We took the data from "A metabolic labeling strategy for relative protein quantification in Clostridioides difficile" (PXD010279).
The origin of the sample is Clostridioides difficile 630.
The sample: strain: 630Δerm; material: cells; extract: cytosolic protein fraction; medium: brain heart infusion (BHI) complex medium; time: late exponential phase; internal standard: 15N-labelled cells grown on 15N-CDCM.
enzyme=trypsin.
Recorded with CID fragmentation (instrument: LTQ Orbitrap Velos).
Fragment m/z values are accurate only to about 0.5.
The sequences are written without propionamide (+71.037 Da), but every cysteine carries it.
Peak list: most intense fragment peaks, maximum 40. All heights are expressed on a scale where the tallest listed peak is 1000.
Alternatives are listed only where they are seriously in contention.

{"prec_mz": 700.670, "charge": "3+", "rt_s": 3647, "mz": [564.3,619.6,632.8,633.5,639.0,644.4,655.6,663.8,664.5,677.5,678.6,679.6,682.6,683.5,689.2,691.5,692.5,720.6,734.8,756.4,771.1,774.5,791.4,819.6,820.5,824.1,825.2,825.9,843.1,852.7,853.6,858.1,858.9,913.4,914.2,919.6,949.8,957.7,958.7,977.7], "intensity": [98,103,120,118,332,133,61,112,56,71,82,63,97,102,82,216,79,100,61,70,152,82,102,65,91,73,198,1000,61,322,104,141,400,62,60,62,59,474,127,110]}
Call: DAPIYTIDYEQNLM[Oxidation]AAQK (99%)
PTMs: oxidation on M14
Calculated mass: 2098.9881 Da
Explained intensity: 31%
Organism: Clostridioides difficile
Peak assignments: y16 2+ (957.7), y14 2+ (852.7), y13 2+ (771.1), y11 2+ (663.8), b17 2+ (977.7), y7 (791.4), y12 2+ (720.6), y5 (564.3), b7 (774.5), y6 (677.5), b7-H2O (756.4), y8 (919.6), b16 2+ (913.4)